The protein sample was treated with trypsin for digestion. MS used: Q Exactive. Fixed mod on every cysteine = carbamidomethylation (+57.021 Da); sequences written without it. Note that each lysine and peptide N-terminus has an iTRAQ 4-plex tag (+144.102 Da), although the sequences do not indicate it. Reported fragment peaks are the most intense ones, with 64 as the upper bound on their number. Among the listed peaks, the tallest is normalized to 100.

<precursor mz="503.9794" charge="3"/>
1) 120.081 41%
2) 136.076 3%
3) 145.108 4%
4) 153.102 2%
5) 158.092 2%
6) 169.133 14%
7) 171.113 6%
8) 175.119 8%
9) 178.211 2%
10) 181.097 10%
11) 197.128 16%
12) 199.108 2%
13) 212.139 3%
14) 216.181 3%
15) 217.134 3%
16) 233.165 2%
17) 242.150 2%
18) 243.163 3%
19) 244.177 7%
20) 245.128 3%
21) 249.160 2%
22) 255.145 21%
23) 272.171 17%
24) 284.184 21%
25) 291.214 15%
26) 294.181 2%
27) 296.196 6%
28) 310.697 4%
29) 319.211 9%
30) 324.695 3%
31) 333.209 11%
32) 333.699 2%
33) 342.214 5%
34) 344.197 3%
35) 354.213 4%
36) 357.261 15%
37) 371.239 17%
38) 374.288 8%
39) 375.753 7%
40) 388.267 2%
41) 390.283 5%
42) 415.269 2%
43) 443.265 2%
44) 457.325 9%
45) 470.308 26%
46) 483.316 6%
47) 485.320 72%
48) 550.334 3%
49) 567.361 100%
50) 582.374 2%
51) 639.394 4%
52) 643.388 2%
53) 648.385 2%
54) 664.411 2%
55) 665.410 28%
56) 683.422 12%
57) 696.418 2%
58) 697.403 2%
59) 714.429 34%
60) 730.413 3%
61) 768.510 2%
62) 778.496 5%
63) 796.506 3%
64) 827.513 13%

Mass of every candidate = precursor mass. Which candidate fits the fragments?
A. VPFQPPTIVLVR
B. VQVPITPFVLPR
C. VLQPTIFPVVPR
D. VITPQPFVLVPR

(C)

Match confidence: 0.99
Fragment annotation:
* 120.081 = imm(F)
* 145.108 = whole tag
* 158.092 = y1-NH3
* 169.133 = internal-PV-CO
* 171.113 = internal-PT-CO
* 175.119 = y1
* 181.097 = internal-PT-H2O
* 197.128 = internal-PV
* 199.108 = internal-PT
* 216.181 = a1
* 217.134 = internal-FP-CO
* 242.150 = internal-LQ
* 244.177 = b1
* 245.128 = internal-FP
* 255.145 = y2-NH3
* 272.171 = y2
* 284.184 = y5²⁺
* 296.196 = internal-PVV
* 344.197 = internal-FPV
* 354.213 = y3-NH3
* 357.261 = b2
* 371.239 = y3
* 443.265 = internal-FPVV
* 457.325 = a3
* 470.308 = y4
* 485.320 = b3
* 550.334 = y5-NH3
* 567.361 = y5
* 582.374 = b4
* 665.410 = b5-H2O
* 683.422 = b5
* 697.403 = y6-NH3
* 714.429 = y6
* 768.510 = a6
* 778.496 = b6-H2O
* 796.506 = b6
* 827.513 = y7